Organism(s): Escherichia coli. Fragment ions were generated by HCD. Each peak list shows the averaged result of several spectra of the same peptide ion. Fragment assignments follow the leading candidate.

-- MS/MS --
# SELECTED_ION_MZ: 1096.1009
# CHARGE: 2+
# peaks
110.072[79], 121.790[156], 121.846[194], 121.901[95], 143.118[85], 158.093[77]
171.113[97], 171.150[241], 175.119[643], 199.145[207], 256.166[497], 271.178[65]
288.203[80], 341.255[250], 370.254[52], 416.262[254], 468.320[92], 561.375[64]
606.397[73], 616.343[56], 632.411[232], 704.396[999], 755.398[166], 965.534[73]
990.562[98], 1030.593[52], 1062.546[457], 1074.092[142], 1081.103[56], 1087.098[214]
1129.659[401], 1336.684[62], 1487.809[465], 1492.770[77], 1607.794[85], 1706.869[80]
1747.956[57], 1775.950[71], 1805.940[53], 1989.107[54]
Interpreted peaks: 704.40 = b7, 175.12 = y1, 256.17 = b3, 1487.81 = y14, 1062.55 = b11, 1129.66 = y10, 416.26 = y3, 171.15 = a2, 1087.10 = precursor-H2O^2, 199.15 = b2, 171.11 = int. GI, 468.32 = b5, 1607.79 = y15-NH3, 143.12 = int. GI-CO, 1706.87 = y16-NH3, 288.20 = y2, 158.09 = y1-NH3, 1775.95 = b18, 271.18 = y2-NH3, 1747.96 = a18, 616.34 = y5, 1805.94 = y17-NH3, 1030.59 = y9
ID: VVGIVVDGVSDVLSLTAEQIR, carrying a sodium ion in place of a proton (+21.982 Da) at an undetermined site
Estimated probability: 0.99
Species: Escherichia coli